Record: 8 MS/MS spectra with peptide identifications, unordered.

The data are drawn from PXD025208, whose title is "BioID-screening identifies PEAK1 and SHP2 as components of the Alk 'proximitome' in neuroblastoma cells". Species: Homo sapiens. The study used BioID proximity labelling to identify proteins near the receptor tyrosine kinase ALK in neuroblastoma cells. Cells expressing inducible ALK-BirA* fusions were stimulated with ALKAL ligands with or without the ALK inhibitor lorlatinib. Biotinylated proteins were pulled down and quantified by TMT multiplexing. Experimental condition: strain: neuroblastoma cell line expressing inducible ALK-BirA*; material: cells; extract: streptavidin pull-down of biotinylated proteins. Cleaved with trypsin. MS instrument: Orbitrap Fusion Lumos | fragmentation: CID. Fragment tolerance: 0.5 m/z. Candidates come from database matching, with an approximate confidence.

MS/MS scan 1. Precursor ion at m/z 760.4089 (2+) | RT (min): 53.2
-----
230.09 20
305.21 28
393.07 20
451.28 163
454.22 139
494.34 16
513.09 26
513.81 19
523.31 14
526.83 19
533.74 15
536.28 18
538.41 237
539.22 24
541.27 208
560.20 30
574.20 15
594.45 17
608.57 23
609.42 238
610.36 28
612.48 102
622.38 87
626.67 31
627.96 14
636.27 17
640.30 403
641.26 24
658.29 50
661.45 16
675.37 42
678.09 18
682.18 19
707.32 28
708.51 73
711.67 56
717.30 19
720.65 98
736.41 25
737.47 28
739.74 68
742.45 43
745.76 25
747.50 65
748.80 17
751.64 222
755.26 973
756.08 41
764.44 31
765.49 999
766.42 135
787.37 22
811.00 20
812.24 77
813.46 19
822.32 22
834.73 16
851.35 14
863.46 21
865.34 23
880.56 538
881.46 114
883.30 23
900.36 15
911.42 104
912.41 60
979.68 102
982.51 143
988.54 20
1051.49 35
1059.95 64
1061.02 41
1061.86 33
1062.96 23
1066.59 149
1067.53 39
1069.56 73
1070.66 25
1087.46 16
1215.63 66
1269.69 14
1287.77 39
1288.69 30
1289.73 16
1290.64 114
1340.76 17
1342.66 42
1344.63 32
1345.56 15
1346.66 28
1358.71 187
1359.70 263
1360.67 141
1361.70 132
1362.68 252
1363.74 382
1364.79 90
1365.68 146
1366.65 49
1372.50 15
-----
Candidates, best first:
- (tmtpro)-C(mmts)SVN(deam)GVASK(tmtpro) (prob. 0.99)
Mods: a TMTpro tag on the N-terminus, methylthio (MMTS) blocking on C1, deamidation on N4 and a TMTpro tag on K9 | Share of listed intensity explained: 63%
Explained peaks: y5 (765.49), b4 (755.26), y6 (880.56), b3 (640.30), y3 (609.42), y2 (538.41), p-18(2+) (751.64), b2 (541.27), y1 (451.28), y8 (1066.59), b7 (982.51), b1 (454.22), y5+i (766.42), y6+i (881.46), b6 (911.42), a3 (612.48), y7 (979.68), b3-18 (622.38), b5 (812.24), y4 (708.51), b8 (1069.56), y5-18 (747.50), b6+i (912.41), b4+i (756.08), y8+i (1067.53), b8-18 (1051.49), y3+i (610.36), b4-18 (737.47), b8+i (1070.66), b3+i (641.26), y2+i (539.22), y6-17 (863.46)

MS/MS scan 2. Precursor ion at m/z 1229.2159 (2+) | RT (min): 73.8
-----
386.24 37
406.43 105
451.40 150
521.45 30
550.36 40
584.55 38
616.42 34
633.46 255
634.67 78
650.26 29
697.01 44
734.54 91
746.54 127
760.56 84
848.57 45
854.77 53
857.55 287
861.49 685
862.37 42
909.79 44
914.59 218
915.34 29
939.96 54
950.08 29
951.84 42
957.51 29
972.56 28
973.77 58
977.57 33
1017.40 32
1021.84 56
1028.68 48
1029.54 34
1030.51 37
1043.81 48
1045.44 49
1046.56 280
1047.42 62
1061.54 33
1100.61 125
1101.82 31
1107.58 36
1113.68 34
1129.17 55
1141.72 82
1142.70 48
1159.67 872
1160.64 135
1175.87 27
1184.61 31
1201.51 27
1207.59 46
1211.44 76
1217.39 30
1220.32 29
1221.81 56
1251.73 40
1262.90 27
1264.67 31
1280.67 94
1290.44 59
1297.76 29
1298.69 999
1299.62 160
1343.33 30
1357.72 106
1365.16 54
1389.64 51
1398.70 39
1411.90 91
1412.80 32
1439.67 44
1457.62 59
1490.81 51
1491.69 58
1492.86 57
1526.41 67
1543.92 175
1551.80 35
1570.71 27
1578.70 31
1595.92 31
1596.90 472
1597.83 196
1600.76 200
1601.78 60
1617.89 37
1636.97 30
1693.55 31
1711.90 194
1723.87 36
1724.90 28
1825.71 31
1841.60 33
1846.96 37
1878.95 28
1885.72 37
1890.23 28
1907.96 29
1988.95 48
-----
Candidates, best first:
- (tmtpro)-TLNIN(deam)GQIPTGEGPPLVK(tmtpro) (prob. 0.99)
Mods: a TMTpro tag on the N-terminus, deamidation on N5 and a TMTpro tag on K18 | Share of listed intensity explained: 70%
Explained peaks: y10 (1298.69), b8 (1159.67), b5 (861.49), y13 (1596.90), y5 (857.55), b7 (1046.56), b3 (633.46), y6 (914.59), b13 (1600.76), y13+i (1597.83), y14 (1711.90), b12 (1543.92), y10+i (1299.62), y1 (451.40), b8+i (1160.64), b4 (746.54), y8 (1100.61), b10 (1357.72), b1 (406.43), y10-18 (1280.67), y11 (1411.90), y4 (760.56), b8-18 (1141.72), b7+i (1047.42), b13+i (1601.78), b7-18 (1028.68), b5+i (862.37), y2 (550.36), b3-17 (616.42), y11+i (1412.80), y9-17 (1184.61), p-18(2+) (1220.32), b16 (1907.96)

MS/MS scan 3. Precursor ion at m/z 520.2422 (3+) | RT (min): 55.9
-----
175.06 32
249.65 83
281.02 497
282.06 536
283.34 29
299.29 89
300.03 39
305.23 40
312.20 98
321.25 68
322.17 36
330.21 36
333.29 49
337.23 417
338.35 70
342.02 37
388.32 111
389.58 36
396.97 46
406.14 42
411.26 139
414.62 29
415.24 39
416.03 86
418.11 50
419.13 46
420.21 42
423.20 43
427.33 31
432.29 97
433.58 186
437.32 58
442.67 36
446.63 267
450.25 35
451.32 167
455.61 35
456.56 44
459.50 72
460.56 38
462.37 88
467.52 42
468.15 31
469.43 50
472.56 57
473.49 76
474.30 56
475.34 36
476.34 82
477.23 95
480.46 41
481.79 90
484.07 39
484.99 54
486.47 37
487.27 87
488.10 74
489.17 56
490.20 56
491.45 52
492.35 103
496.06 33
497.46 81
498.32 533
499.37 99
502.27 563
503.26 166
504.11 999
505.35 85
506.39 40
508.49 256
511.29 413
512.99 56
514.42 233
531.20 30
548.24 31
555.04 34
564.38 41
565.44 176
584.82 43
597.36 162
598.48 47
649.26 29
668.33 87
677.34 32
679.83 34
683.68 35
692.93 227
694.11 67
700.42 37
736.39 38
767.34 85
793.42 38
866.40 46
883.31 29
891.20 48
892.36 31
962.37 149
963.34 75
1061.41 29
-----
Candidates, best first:
- SSSEHC(mmts)TLAVSVHR (prob. 0.99)
Mods: methylthio (MMTS) blocking on C6 | Share of listed intensity explained: 27%
Explained peaks: y4 (498.32), b8(2+) (446.63), p-18(3+) (514.42), b13(2+) or y12(2+) (692.93), y11(3+) or y8-17(2+) (433.58), y5 (597.36), b9 (962.37), y3 (411.26), y4+i (499.37), y2 (312.20), b9(2+) (481.79), y5(2+) (299.29), y12(3+) or b13(3+) (462.37), y6 (668.33), y4(2+) (249.65), b9+i (963.34), y5+i (598.48), y10(2+) (584.82), y13(2+) (736.39), b10(2+) (531.20), b10 (1061.41)

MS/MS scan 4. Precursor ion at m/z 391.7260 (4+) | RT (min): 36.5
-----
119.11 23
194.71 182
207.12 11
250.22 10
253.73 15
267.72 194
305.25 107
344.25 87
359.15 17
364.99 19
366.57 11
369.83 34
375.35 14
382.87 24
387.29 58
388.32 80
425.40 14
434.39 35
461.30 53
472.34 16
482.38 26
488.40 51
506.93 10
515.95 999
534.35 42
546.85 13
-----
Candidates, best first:
- TK(tmtpro)YEHELALR (prob. 0.99)
Mods: a TMTpro tag on K2 | Share of listed intensity explained: 70%
Explained peaks: y8(2+) (515.95), b2(2+) (267.72), y8(3+) (344.25), p-18(4+) (387.29), y9(3+) (488.40), b2 (534.35), y7(2+) (434.39), y6(2+) (369.83)

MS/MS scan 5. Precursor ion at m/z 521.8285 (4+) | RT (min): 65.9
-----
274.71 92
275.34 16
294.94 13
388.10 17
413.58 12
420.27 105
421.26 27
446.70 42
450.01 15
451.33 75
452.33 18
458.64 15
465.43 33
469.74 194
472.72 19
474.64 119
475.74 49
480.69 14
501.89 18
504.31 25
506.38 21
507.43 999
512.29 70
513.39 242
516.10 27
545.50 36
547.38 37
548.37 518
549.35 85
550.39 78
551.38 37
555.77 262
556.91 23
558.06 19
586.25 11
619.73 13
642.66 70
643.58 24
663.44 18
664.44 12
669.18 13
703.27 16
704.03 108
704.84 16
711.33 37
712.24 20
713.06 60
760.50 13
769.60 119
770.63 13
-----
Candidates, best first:
- (tmtpro)-DSRPLSPILHIVK(tmtpro) via the M+1 peak (prob. 0.99)
Mods: a TMTpro tag on the N-terminus and a TMTpro tag on K13 | Share of listed intensity explained: 43%
Explained peaks: b2 (507.43), y12(3+) (555.77), y10(3+) or b10(3+) (474.64), b1 (420.27), y1 (451.33), b9(2+) (642.66), b1+i (421.26), y1+i (452.33)

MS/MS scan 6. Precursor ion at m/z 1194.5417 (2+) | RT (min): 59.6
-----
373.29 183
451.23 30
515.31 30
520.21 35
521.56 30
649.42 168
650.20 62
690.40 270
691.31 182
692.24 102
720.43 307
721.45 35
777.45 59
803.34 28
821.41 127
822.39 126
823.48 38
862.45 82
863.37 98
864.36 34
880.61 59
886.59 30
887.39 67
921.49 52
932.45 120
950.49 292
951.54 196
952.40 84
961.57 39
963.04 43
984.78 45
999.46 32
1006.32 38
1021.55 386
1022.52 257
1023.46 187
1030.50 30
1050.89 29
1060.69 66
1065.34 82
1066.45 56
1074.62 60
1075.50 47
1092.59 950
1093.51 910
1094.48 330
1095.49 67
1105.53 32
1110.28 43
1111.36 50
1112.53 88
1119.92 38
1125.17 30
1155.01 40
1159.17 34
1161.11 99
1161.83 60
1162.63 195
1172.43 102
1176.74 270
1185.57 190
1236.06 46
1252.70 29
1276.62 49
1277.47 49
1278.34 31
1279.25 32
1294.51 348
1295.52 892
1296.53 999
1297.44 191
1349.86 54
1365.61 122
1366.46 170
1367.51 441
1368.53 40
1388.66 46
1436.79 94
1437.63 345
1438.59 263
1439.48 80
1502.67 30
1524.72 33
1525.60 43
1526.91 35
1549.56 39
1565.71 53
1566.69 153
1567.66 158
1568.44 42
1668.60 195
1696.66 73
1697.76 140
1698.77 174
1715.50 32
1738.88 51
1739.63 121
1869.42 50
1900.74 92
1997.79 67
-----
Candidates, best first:
- (tmtpro)-SQEATEAAPSC(mmts)VGDMADTPR via the M+2 peak (prob. 0.99)
Mods: a TMTpro tag on the N-terminus and methylthio (MMTS) blocking on C11 | Share of listed intensity explained: 31%
Explained peaks: b8 (1092.59), b7 (1021.55), y12 (1294.51), b4 (720.43), b6 (950.49), y6 (690.40), b7+i (1022.52), b6+i (951.54), y3 (373.29), b3 (649.42), b5 (821.41), y13 (1365.61), b6-18 (932.45), y14 (1436.79), y8 (862.45), b14 (1696.66), b8-18 (1074.62), y15 (1565.71), y12-17 (1277.47), y9 (961.57), b2 (520.21), b4+i (721.45), b12 (1524.72), y12-17+i (1278.34)

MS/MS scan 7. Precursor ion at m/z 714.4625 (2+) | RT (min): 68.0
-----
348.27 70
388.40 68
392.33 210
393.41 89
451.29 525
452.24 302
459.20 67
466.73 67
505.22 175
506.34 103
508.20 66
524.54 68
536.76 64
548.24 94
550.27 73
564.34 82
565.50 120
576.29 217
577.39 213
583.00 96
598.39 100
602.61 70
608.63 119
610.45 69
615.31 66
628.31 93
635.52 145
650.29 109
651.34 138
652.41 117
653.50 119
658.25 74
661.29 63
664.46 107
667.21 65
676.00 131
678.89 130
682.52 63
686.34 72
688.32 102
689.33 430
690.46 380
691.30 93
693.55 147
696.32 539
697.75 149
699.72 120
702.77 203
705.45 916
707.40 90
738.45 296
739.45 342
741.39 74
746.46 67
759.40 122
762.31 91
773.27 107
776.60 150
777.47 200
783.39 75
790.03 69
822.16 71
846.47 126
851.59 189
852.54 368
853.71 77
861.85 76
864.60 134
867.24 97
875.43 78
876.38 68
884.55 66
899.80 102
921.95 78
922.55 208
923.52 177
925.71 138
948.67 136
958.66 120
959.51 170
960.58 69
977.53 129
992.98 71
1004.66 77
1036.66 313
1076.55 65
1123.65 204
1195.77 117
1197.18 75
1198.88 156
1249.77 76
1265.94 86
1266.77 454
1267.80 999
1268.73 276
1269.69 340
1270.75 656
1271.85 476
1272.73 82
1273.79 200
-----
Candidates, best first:
- (tmtpro)-SLALSSLK(tmtpro) via the M+1 peak (prob. 0.99)
Mods: a TMTpro tag on the N-terminus and a TMTpro tag on K8 | Share of listed intensity explained: 16%
Explained peaks: y1 (451.29), b4 (689.33), y4 (738.45), b3 (576.29), b1 (392.33), y6 (922.55), y5 (851.59), b2 (505.22), b5 (776.60), y3 (651.34), b7-18 (958.66), y2 (564.34)

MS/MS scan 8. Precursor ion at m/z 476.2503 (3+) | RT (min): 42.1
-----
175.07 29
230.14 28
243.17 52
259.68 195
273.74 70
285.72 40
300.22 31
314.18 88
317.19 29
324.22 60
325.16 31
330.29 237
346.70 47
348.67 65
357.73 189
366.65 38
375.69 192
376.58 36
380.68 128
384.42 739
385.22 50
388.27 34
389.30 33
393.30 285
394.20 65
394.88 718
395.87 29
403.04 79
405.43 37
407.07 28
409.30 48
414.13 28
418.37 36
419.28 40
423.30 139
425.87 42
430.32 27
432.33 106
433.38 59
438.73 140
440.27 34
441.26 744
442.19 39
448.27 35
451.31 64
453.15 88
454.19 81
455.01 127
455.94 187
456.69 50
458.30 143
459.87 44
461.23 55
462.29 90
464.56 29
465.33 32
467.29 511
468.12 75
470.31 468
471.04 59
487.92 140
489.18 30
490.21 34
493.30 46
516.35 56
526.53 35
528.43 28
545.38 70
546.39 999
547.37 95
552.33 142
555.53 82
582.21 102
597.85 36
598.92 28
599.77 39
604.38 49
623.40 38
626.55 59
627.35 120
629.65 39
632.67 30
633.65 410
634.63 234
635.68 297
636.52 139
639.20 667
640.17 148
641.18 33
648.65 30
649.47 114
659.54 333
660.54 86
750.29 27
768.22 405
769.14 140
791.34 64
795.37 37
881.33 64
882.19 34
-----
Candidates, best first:
- K(tmtpro)LLEGEEC(mmts)R (prob. 0.95)
Mods: a TMTpro tag on K1 and methylthio (MMTS) blocking on C8 | Share of listed intensity explained: 52%
Explained peaks: b2 (546.39), y7(2+) (441.26), y6(2+) (384.42), b4(2+) (394.88), y5 (639.20), p-18(3+) (470.31), y6 (768.22), b3 (659.54), b3(2+) (330.29), y5+i (640.17), b7(2+) (552.33), y6+i (769.14), b6(2+) (487.92), b5(2+) (423.30), y7-18(2+) (432.33), y4 (582.21), b2+i (547.37), y3 (453.15), b3+i (660.54), y7 (881.33), y2 (324.22), y7+i (882.19), y1 (175.07)